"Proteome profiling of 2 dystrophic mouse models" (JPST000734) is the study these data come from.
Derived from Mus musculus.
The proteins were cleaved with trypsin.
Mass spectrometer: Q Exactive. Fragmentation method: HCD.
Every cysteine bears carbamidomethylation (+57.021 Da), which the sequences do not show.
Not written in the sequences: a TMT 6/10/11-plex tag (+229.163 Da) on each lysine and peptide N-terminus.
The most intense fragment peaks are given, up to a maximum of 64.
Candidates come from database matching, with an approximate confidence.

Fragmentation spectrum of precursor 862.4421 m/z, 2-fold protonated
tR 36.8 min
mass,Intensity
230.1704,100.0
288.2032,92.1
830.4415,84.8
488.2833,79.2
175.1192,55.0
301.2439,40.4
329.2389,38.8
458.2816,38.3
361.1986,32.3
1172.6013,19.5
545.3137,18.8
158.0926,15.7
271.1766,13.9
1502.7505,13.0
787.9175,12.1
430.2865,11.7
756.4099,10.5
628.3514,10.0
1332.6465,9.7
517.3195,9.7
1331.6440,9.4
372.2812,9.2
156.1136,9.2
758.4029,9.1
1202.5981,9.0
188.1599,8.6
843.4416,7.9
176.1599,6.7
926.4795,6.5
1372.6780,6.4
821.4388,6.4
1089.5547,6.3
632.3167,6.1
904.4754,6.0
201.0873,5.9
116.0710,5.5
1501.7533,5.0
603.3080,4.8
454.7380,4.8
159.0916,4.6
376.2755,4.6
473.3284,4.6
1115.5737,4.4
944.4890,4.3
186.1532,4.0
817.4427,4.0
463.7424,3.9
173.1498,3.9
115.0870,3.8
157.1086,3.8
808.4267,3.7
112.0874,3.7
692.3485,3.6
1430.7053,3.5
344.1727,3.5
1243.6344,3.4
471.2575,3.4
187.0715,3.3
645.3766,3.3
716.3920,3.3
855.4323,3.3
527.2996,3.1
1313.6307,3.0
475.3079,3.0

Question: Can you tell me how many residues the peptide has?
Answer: Number of residues: 13.

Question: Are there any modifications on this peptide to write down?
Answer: Yes: oxidation on M4.

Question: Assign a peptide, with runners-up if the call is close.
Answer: VESM(ox)QSTLDAEIR (secure, 99%)

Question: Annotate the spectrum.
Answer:
112.0874 immonium R-NH3
157.1086 y1-H2O
158.0926 y1-NH3
175.1192 y1
187.0715 int DA
201.0873 int AE
230.1704 tag ion
271.1766 y2-NH3
288.2032 y2
301.2439 a1
329.2389 b1
430.2865 a2
458.2816 b2
471.2575 y4-NH3
488.2833 y4
517.3195 a3
527.2996 b3-H2O
545.3137 b3
603.3080 y5
628.3514 b4-CH4SO
692.3485 b4
716.3920 y6
756.4099 b5-CH4SO
817.4427 y7
830.4415 parent-CH4SO++
843.4416 b6-CH4SO
904.4754 y8
944.4890 b7-CH4SO
1115.5737 y10-CH4SO
1172.6013 b9-CH4SO
1202.5981 y11-CH4SO
1243.6344 b10-CH4SO
1331.6440 y12-CH4SO
1332.6465 y12-CH4SO isotope
1372.6780 b11-CH4SO

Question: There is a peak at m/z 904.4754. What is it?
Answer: That's y8 at m/z 904.4754, in other words the last 8 residues (STLDAEIR), charge 1+.

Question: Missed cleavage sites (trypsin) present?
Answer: No site was missed.

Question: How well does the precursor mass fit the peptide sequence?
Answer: Calculated m/z: 862.4403; error: +2.1 ppm.